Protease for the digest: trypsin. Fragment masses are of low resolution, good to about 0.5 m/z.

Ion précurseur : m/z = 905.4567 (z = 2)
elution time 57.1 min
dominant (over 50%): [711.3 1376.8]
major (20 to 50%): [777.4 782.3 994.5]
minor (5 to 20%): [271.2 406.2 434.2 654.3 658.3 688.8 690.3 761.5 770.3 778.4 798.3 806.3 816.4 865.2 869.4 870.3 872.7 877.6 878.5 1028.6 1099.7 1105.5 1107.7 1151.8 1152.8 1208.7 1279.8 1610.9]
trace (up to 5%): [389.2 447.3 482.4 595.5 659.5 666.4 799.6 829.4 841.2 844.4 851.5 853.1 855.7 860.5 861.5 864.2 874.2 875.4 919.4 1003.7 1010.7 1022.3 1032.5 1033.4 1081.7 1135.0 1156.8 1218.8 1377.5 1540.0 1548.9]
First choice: AQAYPATLVIAGYNDSR (0.99)
PTMs: none; Molecular formula: C80H124N22O26; Calculated monoisotopic mass: 1808.9057 Da; Precursor mass error: -3.8 ppm; Explained intensity: 64%; Backbone bonds with an ion: 11 of 16; Specificity: one end was not made by the enzyme; Order not shown by the fragments: A1-Q2, V9-I10, Y13-D15, S16-R17
Fragment assignments: {"b3": 271.2, "a4": 406.2, "b4": 434.2, "y5": 654.3, "y13²⁺": 688.8, "y6": 711.3, "y14²⁺": 770.3, "y7": 782.3, "b8": 816.4, "y8-NH3": 878.5, "y9": 994.5, "b10-H2O": 1010.7, "b10": 1028.6, "b11-H2O": 1081.7, "b11": 1099.7, "y10": 1107.7, "b12": 1156.8, "y11": 1208.7, "y12": 1279.8, "y13": 1376.8, "y14": 1540.0, "b15": 1548.9, "y15": 1610.9}